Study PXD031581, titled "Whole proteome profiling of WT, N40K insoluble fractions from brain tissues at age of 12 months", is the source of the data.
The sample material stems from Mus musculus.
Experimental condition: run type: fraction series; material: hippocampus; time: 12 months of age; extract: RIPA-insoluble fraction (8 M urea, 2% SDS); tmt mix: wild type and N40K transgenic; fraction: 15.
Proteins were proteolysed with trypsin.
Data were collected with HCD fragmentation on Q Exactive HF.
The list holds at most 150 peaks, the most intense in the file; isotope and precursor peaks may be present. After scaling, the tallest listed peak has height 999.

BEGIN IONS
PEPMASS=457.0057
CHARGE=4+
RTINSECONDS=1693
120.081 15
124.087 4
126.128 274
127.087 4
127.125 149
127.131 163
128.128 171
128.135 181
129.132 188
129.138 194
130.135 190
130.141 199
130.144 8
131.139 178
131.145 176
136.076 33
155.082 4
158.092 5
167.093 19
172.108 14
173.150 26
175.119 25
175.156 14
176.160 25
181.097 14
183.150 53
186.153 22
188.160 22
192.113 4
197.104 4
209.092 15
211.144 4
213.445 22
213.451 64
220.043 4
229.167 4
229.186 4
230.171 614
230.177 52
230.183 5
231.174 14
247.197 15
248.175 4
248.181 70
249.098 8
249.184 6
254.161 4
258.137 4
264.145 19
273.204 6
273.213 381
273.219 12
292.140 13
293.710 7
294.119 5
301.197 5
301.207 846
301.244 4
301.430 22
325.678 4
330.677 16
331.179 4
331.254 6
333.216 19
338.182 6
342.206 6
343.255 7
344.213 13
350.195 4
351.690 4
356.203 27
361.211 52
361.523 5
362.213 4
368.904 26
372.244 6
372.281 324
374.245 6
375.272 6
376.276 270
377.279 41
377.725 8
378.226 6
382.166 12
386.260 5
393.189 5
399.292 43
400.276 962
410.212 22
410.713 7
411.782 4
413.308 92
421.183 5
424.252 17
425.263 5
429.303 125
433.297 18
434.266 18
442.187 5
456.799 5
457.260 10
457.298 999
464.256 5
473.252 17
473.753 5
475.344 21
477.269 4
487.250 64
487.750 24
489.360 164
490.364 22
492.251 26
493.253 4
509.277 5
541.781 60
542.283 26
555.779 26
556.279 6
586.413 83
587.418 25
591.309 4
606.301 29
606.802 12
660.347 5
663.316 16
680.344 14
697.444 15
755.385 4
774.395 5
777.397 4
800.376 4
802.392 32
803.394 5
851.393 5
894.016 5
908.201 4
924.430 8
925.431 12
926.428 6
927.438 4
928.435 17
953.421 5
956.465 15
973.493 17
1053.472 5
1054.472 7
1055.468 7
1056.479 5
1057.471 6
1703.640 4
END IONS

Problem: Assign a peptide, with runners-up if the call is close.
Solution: (+229.16)-MMNGRPGHEPLK(+229.16)
Est. probability: 99%

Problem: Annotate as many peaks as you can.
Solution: 376.276 (y1), 489.360 (y2), 586.413 (y3), 293.710 (y3++), 361.211 (b1), 492.251 (b2), 663.316 (b4), 410.212 (b5++), 973.493 (b7), 487.250 (b7++), 555.779 (b8++), 697.444 (y4-H2O), 802.392 (b5-NH3), 956.465 (b7-NH3), 333.216 (a1), 464.256 (a2), 230.171 (intact tag), 126.128 (reporter), 127.125 (reporter), 127.131 (reporter), 128.128 (reporter), 128.135 (reporter), 129.132 (reporter), 129.138 (reporter), 130.135 (reporter), 130.141 (reporter), 130.144 (reporter), 131.139 (reporter), 131.145 (reporter), 231.174 (intact tag iso1), 362.213 (b1 iso1), 377.279 (y1 iso1), 410.713 (b5++ iso1), 487.750 (b7++ iso1), 490.364 (y2 iso1), 493.253 (b2 iso1), 556.279 (b8++ iso1), 587.418 (y3 iso1), 803.394 (b5-NH3 iso1)

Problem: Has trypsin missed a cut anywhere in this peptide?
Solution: None present.